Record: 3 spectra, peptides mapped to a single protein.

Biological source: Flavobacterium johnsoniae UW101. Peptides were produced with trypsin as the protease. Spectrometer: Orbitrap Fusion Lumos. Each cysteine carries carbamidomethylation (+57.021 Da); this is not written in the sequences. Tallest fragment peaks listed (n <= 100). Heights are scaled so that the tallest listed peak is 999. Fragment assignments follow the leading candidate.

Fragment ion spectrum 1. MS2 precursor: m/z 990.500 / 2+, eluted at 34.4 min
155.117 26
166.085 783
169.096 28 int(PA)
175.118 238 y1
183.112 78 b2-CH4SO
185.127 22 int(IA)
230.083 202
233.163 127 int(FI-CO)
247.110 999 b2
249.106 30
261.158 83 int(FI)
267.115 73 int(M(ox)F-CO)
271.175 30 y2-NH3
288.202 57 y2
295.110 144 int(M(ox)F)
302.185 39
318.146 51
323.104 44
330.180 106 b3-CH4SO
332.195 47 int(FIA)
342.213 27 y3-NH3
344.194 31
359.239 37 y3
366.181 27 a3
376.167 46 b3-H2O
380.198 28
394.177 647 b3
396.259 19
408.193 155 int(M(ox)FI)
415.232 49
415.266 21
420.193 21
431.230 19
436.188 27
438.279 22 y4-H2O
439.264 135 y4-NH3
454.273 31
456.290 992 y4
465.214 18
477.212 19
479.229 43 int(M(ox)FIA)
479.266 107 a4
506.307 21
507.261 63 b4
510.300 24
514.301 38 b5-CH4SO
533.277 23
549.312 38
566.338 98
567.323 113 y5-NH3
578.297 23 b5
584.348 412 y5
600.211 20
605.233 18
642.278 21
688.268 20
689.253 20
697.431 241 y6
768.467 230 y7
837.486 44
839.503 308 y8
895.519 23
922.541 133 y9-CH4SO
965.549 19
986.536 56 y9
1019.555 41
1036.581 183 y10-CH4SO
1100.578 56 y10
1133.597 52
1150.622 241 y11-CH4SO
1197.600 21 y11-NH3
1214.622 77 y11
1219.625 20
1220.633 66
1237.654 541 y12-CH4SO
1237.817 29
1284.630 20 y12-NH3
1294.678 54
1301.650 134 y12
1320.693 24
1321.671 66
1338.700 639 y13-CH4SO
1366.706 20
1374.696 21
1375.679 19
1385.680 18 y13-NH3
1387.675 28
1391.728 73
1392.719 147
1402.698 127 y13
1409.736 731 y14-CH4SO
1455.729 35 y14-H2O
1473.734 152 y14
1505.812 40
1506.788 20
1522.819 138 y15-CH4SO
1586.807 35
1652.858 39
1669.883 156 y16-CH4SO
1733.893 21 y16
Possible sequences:
1. VM(ox)FIATSNNM(ox)AAIQPALR, probability 99%

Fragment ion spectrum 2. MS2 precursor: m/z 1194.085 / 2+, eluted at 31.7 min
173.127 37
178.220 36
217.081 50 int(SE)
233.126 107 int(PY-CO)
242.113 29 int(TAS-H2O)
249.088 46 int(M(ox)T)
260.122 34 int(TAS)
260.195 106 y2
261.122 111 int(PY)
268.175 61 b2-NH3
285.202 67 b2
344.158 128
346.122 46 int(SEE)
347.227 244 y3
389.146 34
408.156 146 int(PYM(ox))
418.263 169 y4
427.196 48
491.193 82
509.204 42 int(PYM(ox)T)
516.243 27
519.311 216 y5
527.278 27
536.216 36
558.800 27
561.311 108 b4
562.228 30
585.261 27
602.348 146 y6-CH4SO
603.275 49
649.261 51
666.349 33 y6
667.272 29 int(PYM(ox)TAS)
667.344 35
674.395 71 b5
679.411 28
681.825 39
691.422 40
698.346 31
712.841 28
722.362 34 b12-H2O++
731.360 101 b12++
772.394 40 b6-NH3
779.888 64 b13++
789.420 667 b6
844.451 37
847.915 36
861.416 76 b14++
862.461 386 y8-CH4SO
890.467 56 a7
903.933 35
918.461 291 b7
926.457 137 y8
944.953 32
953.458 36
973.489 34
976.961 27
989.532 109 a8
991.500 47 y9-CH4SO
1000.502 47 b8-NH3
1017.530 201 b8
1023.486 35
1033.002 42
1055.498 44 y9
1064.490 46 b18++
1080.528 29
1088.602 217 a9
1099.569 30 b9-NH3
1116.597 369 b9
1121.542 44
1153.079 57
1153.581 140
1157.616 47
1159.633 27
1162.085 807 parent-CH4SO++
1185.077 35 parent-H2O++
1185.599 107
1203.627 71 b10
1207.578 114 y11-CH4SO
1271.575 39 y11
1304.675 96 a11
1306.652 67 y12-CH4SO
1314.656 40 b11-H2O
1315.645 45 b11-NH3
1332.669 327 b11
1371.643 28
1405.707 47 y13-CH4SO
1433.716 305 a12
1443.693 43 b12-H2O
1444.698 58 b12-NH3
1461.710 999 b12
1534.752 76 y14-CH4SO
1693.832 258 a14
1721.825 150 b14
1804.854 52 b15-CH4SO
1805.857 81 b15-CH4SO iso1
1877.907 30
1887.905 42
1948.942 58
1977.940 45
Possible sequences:
1. KRFEIDEVVSEEPYM(ox)TASIK, probability 99%

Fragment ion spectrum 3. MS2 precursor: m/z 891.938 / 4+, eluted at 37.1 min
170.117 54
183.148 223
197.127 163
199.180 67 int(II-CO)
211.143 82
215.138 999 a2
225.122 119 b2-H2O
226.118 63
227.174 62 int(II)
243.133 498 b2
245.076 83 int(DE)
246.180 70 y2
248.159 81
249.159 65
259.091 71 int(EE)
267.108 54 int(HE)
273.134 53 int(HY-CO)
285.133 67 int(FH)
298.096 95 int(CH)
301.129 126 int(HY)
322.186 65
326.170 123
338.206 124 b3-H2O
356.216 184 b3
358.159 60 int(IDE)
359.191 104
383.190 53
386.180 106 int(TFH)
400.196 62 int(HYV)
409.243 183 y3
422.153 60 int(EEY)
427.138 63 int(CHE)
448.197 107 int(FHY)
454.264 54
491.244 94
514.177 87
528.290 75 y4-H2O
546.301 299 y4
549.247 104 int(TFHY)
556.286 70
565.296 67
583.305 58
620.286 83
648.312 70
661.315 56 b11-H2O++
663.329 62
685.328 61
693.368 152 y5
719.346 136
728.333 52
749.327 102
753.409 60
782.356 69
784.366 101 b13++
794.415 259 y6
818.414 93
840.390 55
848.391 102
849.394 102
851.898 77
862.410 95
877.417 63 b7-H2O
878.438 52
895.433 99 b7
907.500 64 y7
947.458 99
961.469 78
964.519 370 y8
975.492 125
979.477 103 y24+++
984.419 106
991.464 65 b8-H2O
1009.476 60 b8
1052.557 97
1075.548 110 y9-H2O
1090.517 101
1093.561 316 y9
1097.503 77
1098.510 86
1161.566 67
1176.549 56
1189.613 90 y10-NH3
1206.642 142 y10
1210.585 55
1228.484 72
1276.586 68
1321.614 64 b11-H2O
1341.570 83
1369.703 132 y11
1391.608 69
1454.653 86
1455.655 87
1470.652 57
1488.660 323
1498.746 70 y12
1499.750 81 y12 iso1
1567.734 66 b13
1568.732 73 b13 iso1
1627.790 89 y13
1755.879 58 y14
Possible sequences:
1. EIILCHENKSDIDEIKEEYLEGLTFHYVK, probability 99%

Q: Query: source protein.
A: Lon protease (lon, A5FG89).

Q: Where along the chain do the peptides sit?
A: KRFEIDEVVSEEPYMTASIK (129-148), VMFIATSNNMAAIQPALR (500-517), EIILCHENKSDIDEIKEEYLEGLTFHYVK (767-795).

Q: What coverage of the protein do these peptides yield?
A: Coverage by residue: 67 of 817 (8%).